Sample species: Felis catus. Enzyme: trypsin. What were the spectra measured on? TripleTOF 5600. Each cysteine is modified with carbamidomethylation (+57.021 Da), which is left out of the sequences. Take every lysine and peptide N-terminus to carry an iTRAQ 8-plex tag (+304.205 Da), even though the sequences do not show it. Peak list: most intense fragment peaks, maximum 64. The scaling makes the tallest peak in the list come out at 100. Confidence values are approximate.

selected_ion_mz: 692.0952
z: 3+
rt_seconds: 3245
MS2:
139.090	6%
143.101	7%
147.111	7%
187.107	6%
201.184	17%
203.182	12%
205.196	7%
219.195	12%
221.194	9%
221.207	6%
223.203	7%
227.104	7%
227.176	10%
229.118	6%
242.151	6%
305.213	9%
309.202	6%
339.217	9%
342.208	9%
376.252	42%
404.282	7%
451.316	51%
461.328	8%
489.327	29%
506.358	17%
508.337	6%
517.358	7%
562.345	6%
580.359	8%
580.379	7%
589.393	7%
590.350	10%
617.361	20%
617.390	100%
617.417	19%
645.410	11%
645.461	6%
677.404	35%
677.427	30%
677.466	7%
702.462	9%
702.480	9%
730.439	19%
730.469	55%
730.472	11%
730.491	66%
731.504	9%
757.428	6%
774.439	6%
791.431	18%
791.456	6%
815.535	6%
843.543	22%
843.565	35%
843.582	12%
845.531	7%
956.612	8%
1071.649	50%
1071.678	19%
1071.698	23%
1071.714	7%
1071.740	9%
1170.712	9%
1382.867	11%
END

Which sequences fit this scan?
ALQLILDVLNPEK - 99%

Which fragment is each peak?
305.213: tag ion, 376.252: b1, 451.316: y1, 489.327: b2, 562.345: y2-H2O, 580.359: y2, 589.393: a3, 617.390: b3, 677.404: y3, 702.480: a4, 730.472: b4, 774.439: y4-NH3, 791.456: y4, 843.565: b5, 1071.678: b7